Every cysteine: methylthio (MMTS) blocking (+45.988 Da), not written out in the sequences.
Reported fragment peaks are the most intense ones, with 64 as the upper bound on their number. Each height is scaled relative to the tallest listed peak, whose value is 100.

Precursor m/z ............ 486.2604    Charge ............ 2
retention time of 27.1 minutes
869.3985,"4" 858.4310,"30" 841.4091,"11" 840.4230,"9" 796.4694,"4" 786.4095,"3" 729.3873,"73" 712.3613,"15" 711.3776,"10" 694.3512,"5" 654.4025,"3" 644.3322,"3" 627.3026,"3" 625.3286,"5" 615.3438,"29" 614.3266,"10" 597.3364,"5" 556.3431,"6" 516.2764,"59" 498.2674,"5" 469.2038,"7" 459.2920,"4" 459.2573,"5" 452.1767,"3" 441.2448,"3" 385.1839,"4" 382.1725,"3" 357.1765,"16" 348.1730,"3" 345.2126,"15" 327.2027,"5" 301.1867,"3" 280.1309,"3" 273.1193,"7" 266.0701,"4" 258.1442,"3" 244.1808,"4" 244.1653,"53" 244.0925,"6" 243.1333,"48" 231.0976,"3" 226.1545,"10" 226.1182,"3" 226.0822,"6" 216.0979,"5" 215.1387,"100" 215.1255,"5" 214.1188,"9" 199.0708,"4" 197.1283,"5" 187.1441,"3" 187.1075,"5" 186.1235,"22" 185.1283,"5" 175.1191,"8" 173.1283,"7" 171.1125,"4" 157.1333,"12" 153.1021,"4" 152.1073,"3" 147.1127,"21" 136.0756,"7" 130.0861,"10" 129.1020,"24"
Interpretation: LENVGNTPK
Reliability: 99%
Modifications: none
Chemical formula: C41H70N12O15
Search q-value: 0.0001
Protein's organism: Marchantia polymorpha
Observed mass: 970.506 Da
Order not shown by the fragments: none
Annotated peaks: y1-H2O+ 129.1020, y1-NH3+ 130.0861, y1+ 147.1127, int(NV-CO) 186.1235, int(NV) 214.1188, a2+ 215.1387, int(NT) 216.0979, int(EN-H2O) 226.0822, y2-H2O+ 226.1545, b2+ 243.1333, int(EN) 244.0925, y2+ 244.1653, int(GNT) 273.1193, y3-H2O+ 327.2027, y3+ 345.2126, b3+ 357.1765, int(NVGN) 385.1839, y4-H2O+ 441.2448, y4+ 459.2573, y5-H2O+ 498.2674, y5+ 516.2764, y6-H2O+ 597.3364, y6+ 615.3438, b6+ 627.3026, y7-H2O+ 711.3776, y7-NH3+ 712.3613, y7+ 729.3873, y8-H2O+ 840.4230, y8-NH3+ 841.4091, y8+ 858.4310

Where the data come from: Material from Marchantia polymorpha was analysed. Digestion enzyme: trypsin. Spectra from Orbitrap Exploris 480, fragmentation method HCD.